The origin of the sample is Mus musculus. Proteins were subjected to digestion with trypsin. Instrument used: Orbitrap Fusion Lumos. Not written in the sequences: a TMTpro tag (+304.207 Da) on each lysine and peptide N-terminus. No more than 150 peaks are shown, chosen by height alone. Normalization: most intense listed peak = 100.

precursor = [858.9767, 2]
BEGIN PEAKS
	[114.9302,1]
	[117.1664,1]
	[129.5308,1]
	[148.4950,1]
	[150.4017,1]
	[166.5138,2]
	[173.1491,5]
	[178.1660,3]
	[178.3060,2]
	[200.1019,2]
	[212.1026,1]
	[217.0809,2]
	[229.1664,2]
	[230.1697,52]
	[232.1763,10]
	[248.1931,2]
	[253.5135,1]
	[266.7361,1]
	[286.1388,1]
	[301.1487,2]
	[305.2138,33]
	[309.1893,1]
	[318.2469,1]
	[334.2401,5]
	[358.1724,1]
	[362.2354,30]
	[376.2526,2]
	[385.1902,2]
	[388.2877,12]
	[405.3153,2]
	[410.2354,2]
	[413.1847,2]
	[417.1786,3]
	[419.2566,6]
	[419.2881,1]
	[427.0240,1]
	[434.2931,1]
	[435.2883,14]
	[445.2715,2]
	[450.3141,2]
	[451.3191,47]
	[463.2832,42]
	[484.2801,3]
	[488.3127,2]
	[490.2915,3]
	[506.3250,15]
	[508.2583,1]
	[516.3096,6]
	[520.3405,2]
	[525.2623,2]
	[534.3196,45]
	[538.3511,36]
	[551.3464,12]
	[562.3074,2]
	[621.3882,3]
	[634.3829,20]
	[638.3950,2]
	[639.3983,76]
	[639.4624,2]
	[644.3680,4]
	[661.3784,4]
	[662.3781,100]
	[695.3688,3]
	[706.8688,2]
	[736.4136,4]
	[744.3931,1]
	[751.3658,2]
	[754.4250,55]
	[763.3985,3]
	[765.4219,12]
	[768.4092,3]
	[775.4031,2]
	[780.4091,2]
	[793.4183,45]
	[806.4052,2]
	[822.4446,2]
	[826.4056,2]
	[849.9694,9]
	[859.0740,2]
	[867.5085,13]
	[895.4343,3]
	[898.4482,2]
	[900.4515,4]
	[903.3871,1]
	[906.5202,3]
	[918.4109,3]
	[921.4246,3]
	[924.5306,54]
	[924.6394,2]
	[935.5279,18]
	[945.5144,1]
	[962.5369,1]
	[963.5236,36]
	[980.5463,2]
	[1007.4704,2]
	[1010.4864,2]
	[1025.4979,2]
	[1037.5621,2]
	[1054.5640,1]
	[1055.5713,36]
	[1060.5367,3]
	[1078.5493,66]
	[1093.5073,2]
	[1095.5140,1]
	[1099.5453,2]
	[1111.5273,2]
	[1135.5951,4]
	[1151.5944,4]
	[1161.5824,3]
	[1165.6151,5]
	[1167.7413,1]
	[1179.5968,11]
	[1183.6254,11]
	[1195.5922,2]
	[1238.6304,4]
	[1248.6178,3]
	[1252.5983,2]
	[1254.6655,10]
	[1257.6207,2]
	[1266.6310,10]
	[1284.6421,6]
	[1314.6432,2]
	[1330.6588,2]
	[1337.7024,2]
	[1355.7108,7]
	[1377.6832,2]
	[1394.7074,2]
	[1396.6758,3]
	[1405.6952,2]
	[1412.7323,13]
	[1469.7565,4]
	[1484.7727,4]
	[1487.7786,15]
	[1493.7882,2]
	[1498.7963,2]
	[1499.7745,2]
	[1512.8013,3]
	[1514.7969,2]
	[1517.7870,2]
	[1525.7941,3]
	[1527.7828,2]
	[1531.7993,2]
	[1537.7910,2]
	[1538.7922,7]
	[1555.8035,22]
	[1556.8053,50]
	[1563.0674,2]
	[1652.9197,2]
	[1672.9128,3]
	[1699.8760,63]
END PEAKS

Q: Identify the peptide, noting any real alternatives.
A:
#1 GTAQMGIDTSK: 99%

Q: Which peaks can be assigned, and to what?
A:
* 200.1019 = internal AQ
* 217.0809 = internal DT
* 286.1388 = internal GID
* 301.1487 = internal TAQ
* 305.2138 = intact tag
* 334.2401 = a1
* 362.2354 = b1
* 417.1786 = internal MGID
* 434.2931 = y1-NH3
* 435.2883 = a2
* 445.2715 = b2-H2O
* 451.3191 = y1
* 463.2832 = b2
* 506.3250 = a3
* 516.3096 = b3-H2O
* 520.3405 = y2-H2O
* 534.3196 = b3
* 538.3511 = y2
* 621.3882 = y3-H2O
* 634.3829 = a4
* 639.3983 = y3
* 644.3680 = b4-H2O
* 662.3781 = b4
* 736.4136 = y4-H2O
* 754.4250 = y4
* 765.4219 = a5
* 775.4031 = b5-H2O
* 793.4183 = b5
* 849.9694 = parent-H2O++
* 867.5085 = y5
* 906.5202 = y6-H2O
* 924.5306 = y6
* 935.5279 = a7
* 945.5144 = b7-H2O
* 963.5236 = b7
* 1037.5621 = y7-H2O
* 1055.5713 = y7
* 1060.5367 = b8-H2O
* 1078.5493 = b8
* 1161.5824 = b9-H2O
* 1165.6151 = y8-H2O
* 1179.5968 = b9
* 1183.6254 = y8
* 1238.6304 = a10
* 1248.6178 = b10-H2O
* 1254.6655 = y9
* 1266.6310 = b10
* 1337.7024 = y10-H2O
* 1355.7108 = y10

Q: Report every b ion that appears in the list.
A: b1, b2, b3, b4, b5, b7, b8, b9 and b10.

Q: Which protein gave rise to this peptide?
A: Perilipin-4 (Plin4, O88492), residues 279 to 289.

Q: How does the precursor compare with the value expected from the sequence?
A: Taking 858.9759 as the calculated m/z, the error equals +0.9 ppm.

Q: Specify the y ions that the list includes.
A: y1, y2, y3, y4, y5, y6, y7, y8, y9 and y10.